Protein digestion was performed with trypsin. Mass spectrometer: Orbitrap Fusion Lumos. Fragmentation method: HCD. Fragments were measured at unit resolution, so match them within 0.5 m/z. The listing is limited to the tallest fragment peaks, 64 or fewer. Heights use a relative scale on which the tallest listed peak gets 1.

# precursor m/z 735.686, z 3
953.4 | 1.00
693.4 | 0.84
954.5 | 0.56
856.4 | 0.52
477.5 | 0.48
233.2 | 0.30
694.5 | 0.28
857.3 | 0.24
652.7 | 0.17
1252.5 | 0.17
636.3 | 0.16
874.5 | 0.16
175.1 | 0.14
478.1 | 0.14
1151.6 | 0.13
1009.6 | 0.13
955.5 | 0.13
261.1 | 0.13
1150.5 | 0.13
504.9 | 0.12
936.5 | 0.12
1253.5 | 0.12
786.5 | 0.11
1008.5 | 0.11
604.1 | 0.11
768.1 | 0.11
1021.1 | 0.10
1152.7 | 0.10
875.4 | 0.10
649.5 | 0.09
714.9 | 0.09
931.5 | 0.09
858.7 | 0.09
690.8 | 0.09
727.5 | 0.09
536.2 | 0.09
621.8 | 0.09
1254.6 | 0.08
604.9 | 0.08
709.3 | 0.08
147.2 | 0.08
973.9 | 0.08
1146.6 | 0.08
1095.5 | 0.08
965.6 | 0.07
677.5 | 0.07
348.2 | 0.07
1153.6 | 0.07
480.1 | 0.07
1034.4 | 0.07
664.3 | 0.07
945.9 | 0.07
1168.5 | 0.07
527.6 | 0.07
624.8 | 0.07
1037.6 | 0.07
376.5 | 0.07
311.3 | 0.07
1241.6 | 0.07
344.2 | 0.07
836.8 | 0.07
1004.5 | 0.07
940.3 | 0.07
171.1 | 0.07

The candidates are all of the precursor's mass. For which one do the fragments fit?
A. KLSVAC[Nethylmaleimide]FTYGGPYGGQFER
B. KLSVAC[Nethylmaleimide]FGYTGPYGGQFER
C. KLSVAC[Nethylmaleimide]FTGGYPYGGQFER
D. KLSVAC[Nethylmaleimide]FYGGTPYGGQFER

D, KLSVAC[Nethylmaleimide]FYGGTPYGGQFER.

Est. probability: 0.99
Interpreted peaks:
y8	953.4
y6	693.4
y8 iso1	954.5
y7	856.4
y8^2	477.5
y6 iso1	694.5
y7 iso1	857.3
b11	1252.5
y5	636.3
b7	874.5
y1	175.1
b10	1151.6
y11-H2O	1150.5
y8-NH3	936.5
b11 iso1	1253.5
b10 iso1	1152.7
b7 iso1	875.4
b6	727.5
b6-H2O	709.3
y11	1168.5
y9^2	527.6
b8	1037.6
b3-H2O	311.3